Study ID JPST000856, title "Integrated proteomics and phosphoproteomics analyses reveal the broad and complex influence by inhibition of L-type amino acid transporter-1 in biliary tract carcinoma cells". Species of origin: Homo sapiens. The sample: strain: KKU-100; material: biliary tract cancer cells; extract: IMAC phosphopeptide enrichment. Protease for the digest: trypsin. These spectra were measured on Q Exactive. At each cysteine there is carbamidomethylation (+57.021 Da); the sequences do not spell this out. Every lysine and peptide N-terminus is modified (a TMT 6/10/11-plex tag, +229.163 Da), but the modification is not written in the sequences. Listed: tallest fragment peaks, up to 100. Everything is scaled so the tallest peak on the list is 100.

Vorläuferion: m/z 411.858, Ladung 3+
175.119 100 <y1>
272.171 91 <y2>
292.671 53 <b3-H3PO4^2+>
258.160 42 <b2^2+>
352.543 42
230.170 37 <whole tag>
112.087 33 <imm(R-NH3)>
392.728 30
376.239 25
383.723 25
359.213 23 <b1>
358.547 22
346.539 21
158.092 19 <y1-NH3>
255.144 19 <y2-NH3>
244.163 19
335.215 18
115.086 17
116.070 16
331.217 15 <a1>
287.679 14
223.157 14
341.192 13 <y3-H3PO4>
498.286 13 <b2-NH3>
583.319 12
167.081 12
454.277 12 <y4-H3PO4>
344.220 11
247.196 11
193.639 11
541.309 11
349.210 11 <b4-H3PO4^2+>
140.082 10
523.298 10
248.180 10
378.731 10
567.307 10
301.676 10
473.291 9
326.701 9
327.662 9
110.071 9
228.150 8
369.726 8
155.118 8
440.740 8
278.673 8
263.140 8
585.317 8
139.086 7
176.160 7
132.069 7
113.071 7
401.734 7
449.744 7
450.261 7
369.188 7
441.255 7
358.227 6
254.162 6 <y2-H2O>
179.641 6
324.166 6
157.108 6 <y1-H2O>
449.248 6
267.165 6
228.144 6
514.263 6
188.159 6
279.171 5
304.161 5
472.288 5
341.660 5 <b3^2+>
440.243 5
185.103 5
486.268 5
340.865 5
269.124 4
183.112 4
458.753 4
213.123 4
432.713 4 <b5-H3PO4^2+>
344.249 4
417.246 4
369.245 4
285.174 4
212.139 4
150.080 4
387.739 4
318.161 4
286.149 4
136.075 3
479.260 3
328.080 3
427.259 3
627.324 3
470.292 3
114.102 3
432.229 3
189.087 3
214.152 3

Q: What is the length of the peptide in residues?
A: 7 residues.

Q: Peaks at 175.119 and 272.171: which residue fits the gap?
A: The spacing of 97.052 matches proline (P), whose residue mass is 97.053.

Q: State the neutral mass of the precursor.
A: 1232.552 Da, from (m/z − 1.00728) × 3.

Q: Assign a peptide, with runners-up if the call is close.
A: ERS(ph)LS(ph)PR, almost certain

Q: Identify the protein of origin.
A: Tight junction protein 1 (TJP1, Q07157), residues 164 to 170.

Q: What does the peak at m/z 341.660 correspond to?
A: Identity of m/z 341.660: b3^2+ - the first 3 residues (ERS), charge 2+.